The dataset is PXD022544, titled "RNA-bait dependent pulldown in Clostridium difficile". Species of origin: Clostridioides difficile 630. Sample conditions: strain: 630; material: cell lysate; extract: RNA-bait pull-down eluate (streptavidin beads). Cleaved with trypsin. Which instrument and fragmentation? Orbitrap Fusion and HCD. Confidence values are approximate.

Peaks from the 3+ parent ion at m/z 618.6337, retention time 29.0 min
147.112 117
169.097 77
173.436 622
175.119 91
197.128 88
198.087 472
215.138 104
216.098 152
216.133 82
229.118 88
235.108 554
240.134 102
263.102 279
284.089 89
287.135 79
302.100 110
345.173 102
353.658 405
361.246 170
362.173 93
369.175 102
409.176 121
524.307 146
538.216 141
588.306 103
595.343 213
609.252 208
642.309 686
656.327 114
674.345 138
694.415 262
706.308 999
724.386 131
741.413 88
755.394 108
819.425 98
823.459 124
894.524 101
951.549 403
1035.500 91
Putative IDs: {"DFVSKELDTLPAEM[Oxidation]DK": 0.99}
PTMs: oxidation on M14
Mass error: +1.5 ppm
Bond coverage: 9 of 15
From protein: Acyl-CoA dehydrogenase, short-chain specific (acdB, Q188I5)
Species: Clostridioides difficile
Residues the ladder does not order: D1-F2, S4-L7, D8-T9, M14-D15
Fragment annotation: {"147.112": "y1", "235.108": "a2", "263.102": "b2", "353.658": "y6^2", "362.173": "b3", "409.176": "y3", "538.216": "y4", "609.252": "y5", "642.309": "y6-CH4SO", "706.308": "y6", "755.394": "y7-CH4SO", "819.425": "b7", "1035.500": "b9"}